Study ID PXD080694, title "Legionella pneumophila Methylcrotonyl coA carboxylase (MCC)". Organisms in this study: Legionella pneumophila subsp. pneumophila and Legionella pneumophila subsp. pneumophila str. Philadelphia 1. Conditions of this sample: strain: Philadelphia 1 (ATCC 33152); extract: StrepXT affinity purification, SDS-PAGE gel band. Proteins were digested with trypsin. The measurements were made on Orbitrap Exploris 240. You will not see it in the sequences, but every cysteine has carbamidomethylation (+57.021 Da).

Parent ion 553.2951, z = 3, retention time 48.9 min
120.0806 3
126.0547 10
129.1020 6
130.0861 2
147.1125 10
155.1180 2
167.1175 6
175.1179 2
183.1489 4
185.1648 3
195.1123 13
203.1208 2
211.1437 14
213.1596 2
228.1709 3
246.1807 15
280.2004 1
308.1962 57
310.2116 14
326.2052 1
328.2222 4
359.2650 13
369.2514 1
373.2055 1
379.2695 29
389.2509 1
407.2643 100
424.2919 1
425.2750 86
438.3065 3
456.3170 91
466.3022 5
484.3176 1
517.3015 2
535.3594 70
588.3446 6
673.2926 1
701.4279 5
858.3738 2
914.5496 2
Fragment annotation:
| m/z | ion |
|---|---|
| 175.1179 | y1+ |
| 203.1208 | a2+ |
| 389.2509 | y3+ |
| 517.3015 | y4+ |
| 588.3446 | y5+ |
| 673.2926 | b7+ |
| 701.4279 | y6+ |
| 858.3738 | b9+ |
| 914.5496 | y8+ |
Sequence: VMGGEQAANVLAQITR, probable
Modifications: none
Formula: C69H120N22O23S
Error: +1.0 ppm
Matched intensity: 4%
Backbone bonds with an ion: 8 of 15
Observed mass: 1656.863 Da
Specificity: one end was not made by the enzyme